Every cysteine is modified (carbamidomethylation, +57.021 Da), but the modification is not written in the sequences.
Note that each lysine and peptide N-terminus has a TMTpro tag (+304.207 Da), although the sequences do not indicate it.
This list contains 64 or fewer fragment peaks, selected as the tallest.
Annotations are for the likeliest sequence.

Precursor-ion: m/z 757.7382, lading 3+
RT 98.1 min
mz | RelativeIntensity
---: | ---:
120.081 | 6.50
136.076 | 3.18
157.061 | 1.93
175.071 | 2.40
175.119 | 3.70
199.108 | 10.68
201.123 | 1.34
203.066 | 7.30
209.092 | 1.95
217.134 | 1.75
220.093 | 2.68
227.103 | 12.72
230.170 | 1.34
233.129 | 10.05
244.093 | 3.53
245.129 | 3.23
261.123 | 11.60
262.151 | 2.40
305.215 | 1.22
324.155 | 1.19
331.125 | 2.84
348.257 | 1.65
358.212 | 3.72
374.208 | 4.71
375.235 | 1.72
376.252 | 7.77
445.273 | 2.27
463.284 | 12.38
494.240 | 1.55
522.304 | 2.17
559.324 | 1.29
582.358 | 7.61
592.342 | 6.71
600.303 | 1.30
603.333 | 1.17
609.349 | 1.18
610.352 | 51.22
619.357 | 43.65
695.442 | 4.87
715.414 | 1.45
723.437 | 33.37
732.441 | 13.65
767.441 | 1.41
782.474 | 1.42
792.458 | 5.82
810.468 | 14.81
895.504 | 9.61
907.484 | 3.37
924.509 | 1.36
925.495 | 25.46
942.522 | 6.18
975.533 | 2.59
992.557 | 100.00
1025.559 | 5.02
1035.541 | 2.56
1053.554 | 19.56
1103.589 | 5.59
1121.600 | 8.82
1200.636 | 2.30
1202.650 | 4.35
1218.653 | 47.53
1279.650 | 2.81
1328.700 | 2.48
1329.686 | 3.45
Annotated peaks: 175.119 (y1 +R), 262.151 (y2 +S), 375.235 (y3 +L), 522.304 (y4 +F), 619.357 (y5 +P), 732.441 (y6 +L), 895.504 (y7 +Y), 992.557 (y8 +P), 1121.600 (y9 +E), 1218.653 (y10 +P), 376.252 (b1 +A), 463.284 (b2 +S), 610.352 (b3 +F), 723.437 (b4 +L), 810.468 (b5 +S), 925.495 (b6 +D), 1053.554 (b7 +Q), 1279.650 (b9 +PE), 358.212 (y3-NH3), 715.414 (y6-NH3), 975.533 (y8-NH3), 1103.589 (y9-H2O), 1200.636 (y10-H2O), 1328.700 (y11-H2O), 1329.686 (y11-NH3), 445.273 (b2-H2O), 592.342 (b3-H2O), 792.458 (b5-H2O), 907.484 (b6-H2O), 1035.541 (b7-H2O), 348.257 (a1), 582.358 (a3), 695.442 (a4), 782.474 (a5), 1025.559 (a7), 175.071 (SD-CO internal), 199.108 (PE-CO internal), 201.123 (LS internal), 203.066 (SD internal), 209.092 (PE-H2O internal), 217.134 (PF-CO internal), 227.103 (PE internal), 233.129 (PY-CO internal), 244.093 (DQ internal), 245.129 (PF internal), 261.123 (PY internal), 324.155 (PEP internal), 331.125 (SDQ internal), 374.208 (PYL internal), 600.303 (PEPYL internal), 120.081 (imm(F)), 136.076 (imm(Y)), 305.215 (whole tag)
First choice: ASFLSDQPEPYLPFLSR
Probability correct: 0.99
Modifications: only the fixed ones
Calculated mass: 2270.1908 Da
Mass error: +0.9 ppm
Order not fixed by the main ion series: none

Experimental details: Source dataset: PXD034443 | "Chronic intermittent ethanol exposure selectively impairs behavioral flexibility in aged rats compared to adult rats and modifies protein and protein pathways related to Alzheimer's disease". The sample analysed here came from Rattus norvegicus. Sample conditions: material: hippocampus; time: young adult (8 weeks old at start); tmt mix: ethanol gavage and water gavage rats; fraction: 10. Proteolysis: trypsin. The spectra were recorded on Q Exactive HF.